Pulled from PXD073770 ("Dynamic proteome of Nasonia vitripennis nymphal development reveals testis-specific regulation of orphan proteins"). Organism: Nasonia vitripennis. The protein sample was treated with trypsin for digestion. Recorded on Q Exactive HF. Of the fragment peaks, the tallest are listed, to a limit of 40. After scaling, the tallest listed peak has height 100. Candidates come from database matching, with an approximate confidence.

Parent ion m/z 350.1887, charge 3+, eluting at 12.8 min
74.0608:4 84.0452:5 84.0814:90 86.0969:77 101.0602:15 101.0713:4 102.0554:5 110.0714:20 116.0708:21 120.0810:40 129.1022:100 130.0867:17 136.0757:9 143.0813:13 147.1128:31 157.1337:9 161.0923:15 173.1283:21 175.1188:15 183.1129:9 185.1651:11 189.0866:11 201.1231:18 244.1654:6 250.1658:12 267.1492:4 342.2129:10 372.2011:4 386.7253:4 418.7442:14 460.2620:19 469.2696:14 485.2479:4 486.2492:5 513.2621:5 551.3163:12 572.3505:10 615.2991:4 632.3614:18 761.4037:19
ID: STVEDEKIK - 0.50 / STVEDEKLK - 0.50
Observed mass: 1047.544 Da
Assignments for the first candidate:
74.0608 4 y1 2+
84.0452 5 Imm-E-H2O
84.0814 90 Imm-K-NH3
86.0969 77 Imm-L/I
101.0602 15 ?
101.0713 4 ?
102.0554 5 Imm-E
110.0714 20 ?
116.0708 21 ?
120.0810 40 ?
129.1022 100 y1-H2O
130.0867 17 y1-NH3
136.0757 9 ?
143.0813 13 ?
147.1128 31 y1
157.1337 9 ?
161.0923 15 a2
173.1283 21 ?
175.1188 15 ?
183.1129 9 ?
185.1651 11 ?
189.0866 11 b2
201.1231 18 ?
244.1654 6 ?
250.1658 12 y4-H2O 2+
267.1492 4 ?
342.2129 10 ?
372.2011 4 y6-H2O 2+
386.7253 4 ?
418.7442 14 ?
460.2620 19 ?
469.2696 14 ?
485.2479 4 ?
486.2492 5 ?
513.2621 5 ?
551.3163 12 ?
572.3505 10 ?
615.2991 4 ?
632.3614 18 y5
761.4037 19 y6